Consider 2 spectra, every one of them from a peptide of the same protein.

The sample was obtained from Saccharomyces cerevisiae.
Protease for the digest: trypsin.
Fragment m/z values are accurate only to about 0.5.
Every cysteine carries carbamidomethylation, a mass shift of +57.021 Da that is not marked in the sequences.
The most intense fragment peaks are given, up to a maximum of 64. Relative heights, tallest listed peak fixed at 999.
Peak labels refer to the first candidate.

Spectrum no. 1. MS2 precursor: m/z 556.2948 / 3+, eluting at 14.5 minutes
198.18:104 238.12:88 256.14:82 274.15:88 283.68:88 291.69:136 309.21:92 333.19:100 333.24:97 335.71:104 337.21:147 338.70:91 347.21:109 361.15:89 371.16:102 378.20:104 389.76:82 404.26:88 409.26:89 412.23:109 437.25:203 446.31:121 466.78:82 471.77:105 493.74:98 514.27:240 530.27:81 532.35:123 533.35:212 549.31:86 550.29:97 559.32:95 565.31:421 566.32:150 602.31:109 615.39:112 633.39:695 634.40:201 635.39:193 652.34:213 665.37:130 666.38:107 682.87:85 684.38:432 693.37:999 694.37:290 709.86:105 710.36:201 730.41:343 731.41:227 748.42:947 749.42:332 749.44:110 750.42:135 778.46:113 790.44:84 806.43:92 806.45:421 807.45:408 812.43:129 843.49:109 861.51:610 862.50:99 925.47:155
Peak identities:
532.35	y5
633.39	y6
748.42	y7
861.51	y8
684.38	y12++
437.25	b4
565.31	b5
693.37	b6
347.21	b6++
806.45	b7
615.39	y6-H2O
409.26	a4
665.37	a6
566.32	b5 isotope
634.40	y6 isotope
694.37	b6 isotope
749.42	y7 isotope
862.50	y8 isotope
Assignment: DLAHQQILDTSGQIK
How sure: near certain, 99%

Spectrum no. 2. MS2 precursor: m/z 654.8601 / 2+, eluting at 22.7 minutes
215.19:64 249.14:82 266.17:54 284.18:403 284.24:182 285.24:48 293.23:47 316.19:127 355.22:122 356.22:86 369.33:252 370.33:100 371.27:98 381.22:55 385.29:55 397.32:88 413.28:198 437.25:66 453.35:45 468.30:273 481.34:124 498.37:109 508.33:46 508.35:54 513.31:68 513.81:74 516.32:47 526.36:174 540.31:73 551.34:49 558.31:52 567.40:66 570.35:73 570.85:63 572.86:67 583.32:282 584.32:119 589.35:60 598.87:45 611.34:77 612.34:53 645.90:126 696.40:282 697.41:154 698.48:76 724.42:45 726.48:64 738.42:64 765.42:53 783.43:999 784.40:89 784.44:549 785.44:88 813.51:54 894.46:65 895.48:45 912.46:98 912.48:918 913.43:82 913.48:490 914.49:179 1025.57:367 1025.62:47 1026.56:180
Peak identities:
284.18	y2
355.22	y3
468.30	y4
583.32	y5
696.40	y6
783.43	y7
912.48	y8
1025.57	y9
513.31	y9++
397.32	b4
526.36	b5
726.48	b7
765.42	y7-H2O
894.46	y8-H2O
508.35	b5-H2O
369.33	a4
498.37	a5
813.51	a8
645.90	parent-H2O++
584.32	y5 isotope
697.41	y6 isotope
784.40	y7 isotope
913.43	y8 isotope
Assignment: LGLLESLDLAHQ
How sure: near certain, 99%

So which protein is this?
Meiotic sister chromatid recombination protein 1 (MSC1, Q03104).

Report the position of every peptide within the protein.
LGLLESLDLAHQ (214-225), DLAHQQILDTSGQIK (221-235).

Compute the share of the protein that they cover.
The peptides cover 22 of the 513 residues, i.e. 4%.